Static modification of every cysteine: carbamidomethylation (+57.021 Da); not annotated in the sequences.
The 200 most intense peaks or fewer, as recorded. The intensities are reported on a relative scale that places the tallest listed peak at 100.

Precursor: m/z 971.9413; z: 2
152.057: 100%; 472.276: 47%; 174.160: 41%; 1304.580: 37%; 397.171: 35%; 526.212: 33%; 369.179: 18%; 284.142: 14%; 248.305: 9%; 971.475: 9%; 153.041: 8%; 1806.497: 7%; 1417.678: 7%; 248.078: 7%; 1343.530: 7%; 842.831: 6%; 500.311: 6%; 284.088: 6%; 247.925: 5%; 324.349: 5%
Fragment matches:
472.276	y4
1304.580	y12
1417.678	y13
284.088	b3
397.171	b4
526.212	b5
369.179	a4
First choice: EN[-17.0265]GIEIGDEDDLSTPVEK - toss-up
Precursor neutral mass: 1941.868 Da

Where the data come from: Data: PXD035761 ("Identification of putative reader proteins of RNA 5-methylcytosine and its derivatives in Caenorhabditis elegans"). The sample material stems from Caenorhabditis elegans. RNA pulldown study to find proteins that read 5-methylcytosine (m5C) and its oxidised derivatives (hm5C, hm5Cm, f5C) in C. elegans. Biotinylated RNA baits carrying modified cytosines in single-strand, double-strand and loop contexts were incubated with whole-worm lysates from gravid adults, with beads-only and unmodified-C baits as controls, in biological triplicate. The sample: material: whole worm lysate, RNA bait pulldown; time: gravid adult; medium: NGM plates with E. coli HB101. The proteins underwent trypsin digestion. Instrument: Q Exactive. Charge deconvolution was applied to those fragments whose charge was readable.